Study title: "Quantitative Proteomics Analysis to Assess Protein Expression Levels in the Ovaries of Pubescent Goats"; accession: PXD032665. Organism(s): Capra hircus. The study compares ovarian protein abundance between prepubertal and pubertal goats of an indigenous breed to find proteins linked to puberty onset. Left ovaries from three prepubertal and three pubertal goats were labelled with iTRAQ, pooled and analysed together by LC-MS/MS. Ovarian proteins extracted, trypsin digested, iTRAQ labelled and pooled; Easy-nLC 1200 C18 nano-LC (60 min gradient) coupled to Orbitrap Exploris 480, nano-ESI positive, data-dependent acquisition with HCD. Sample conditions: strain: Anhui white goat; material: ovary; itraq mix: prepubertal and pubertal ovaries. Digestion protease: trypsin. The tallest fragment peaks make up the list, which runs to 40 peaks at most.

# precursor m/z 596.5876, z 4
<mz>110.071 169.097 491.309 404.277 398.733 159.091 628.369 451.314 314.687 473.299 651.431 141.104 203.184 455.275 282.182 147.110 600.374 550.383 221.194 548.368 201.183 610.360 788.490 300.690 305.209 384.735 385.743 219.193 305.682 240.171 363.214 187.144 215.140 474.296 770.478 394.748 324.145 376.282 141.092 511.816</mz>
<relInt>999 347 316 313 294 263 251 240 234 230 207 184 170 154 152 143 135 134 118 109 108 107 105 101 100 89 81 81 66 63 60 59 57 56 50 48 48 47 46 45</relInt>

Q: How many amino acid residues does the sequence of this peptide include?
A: 16 residues in total.

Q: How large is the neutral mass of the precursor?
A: M = (m/z − 1.00728) × 4 = 2382.321 Da.

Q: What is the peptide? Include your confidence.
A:
1) (itraq8)-VSHPALLSDGQWHTVK(itraq8): almost certain, 99%

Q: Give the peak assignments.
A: y1 451.314 | y2 550.383 | y3 651.431 | y4 788.490 | y4++ 394.748 | b1 404.277 | b2 491.309 | b3 628.369 | b3++ 314.687 | b4++ 363.214 | b5++ 398.733 | b6++ 455.275 | b7++ 511.816 | y4-H2O 770.478 | y4-H2O++ 385.743 | b2-H2O 473.299 | b3-H2O 610.360 | b3-H2O++ 305.682 | a1 376.282 | a3 600.374 | int PA 169.097 | int PAL 282.182 | int WH 324.145 | immonium H 110.071 | immonium W 159.091 | whole tag 305.209

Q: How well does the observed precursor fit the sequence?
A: The error is -2.4 ppm, given a calculated m/z of 596.5890.

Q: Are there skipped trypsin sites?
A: Missed sites: 0.

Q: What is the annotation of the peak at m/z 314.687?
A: The m/z 314.687 peak is b3++, meaning the first 3 residues (VSH), charge 2+.